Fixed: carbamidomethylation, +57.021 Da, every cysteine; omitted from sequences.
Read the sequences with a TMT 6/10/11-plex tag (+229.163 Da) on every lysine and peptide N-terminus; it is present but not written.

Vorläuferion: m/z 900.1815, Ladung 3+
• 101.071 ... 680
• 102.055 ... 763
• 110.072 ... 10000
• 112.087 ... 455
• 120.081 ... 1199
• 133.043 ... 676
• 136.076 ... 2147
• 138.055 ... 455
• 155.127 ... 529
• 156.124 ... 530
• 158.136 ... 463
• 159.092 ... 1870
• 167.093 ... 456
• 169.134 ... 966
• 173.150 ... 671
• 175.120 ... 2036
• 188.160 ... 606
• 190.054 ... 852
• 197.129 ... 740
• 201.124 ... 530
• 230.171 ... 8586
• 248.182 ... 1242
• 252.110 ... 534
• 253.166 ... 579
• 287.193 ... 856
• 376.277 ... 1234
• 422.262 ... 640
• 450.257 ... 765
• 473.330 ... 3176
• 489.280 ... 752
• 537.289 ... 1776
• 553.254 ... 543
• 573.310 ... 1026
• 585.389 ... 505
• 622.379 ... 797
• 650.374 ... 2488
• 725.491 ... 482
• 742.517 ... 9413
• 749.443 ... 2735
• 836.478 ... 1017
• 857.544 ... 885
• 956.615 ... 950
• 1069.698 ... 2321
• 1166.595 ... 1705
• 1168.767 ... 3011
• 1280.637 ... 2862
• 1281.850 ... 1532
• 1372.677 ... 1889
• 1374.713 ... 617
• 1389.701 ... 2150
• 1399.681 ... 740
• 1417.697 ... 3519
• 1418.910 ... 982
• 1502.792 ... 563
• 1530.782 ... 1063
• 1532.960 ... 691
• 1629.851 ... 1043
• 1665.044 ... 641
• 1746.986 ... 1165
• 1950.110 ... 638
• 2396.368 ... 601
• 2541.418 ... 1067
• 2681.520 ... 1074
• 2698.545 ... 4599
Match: GYSLVSGGTDNHLVLVDLRPK - almost certain
Modified residues: only the fixed ones
Precursor mass error: +0.3 ppm
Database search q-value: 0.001
Organism: Homo sapiens
Precursor neutral mass: 2697.523 Da
Peak annotations: immonium H 110.072 | y4 742.517 | cleaved tag 230.171 | precursor 2698.545 | b12 1417.697 | y2 473.330 | y8 1168.767 | b11 1280.637 | b5 749.443 | b4 650.374 | y7 1069.698 | a12 1389.701 | immonium Y 136.076 | b3 537.289 | b10 1166.595 | y9 1281.850 | y1 376.277 | b13 1530.782 | b14 1629.851 | b6 836.478 | y10 1418.910 | y6 956.615 | y5 857.544 | b1 287.193 | a4 622.379 | b2 450.257 | b12-H2O 1399.681 | y11 1532.960 | a2 422.262 | y16 1950.110 | a13 1502.792 | int. NH 252.110 | int. SL 201.124 | y4-NH3 725.491 | immonium R-NH3 112.087

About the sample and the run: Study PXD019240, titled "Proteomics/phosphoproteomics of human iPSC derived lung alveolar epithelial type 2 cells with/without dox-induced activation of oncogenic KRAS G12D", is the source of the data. The specimen is from Homo sapiens. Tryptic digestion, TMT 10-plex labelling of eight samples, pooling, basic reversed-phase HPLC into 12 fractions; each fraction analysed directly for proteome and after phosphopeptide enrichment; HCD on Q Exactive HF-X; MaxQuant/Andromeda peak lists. Recorded for this sample: strain: iPSC line with NKX2-1 GFP and SFTPC tdTomato reporters; material: iPSC-derived alveolar epithelial type 2 cells; genotype: doxycycline-inducible KRAS G12D in AAVS1; extract: whole proteome; tmt mix: doxycycline vs vehicle. Peptides were generated by digestion with trypsin. Which instrument? Q Exactive HF-X. Where isotope peaks gave a fragment's charge, it was converted to its singly charged m/z.